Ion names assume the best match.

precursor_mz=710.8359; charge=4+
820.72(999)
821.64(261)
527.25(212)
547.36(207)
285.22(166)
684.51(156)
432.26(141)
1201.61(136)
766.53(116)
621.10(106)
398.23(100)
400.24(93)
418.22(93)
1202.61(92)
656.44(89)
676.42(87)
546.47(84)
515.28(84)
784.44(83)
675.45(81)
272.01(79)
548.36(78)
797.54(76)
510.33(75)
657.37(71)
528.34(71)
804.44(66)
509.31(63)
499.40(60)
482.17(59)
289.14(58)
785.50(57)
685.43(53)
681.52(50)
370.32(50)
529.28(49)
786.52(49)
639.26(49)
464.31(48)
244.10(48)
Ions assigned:
| m/z | ion |
|---|---|
| 285.22 | b3 |
| 370.32 | a4 |
| 398.23 | b4 |
| 432.26 | y4 |
| 499.40 | a5 |
| 510.33 | b5-NH3 |
| 515.28 | y13+++ |
| 527.25 | b5 |
| 528.34 | b5 M+1 |
| 547.36 | y5 |
| 548.36 | y5 M+1 |
| 621.10 | y11++ |
| 639.26 | b6-NH3 |
| 656.44 | b6 |
| 684.51 | y6 |
| 685.43 | y6 M+1 |
| 784.44 | b7 |
| 797.54 | y7 |
| 820.72 | y14++ |
| 1201.61 | b10 |
| 1202.61 | b10 M+1 |
Candidates:
  VGQLEEQC[Carbamidomethyl]QEPC[Propionamide]QDTVKIHDVTGR	65%
  none of these	35%

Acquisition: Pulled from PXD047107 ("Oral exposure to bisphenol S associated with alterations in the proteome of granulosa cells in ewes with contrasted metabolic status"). Biological source: Ovis aries. Sample conditions: strain: Ile-de-France; material: granulosa cells from preovulatory follicles; fraction: gel band 3. The enzyme used for digestion was trypsin. The instrument used was LTQ Orbitrap Velos. Fragment m/z values are accurate only to about 0.5.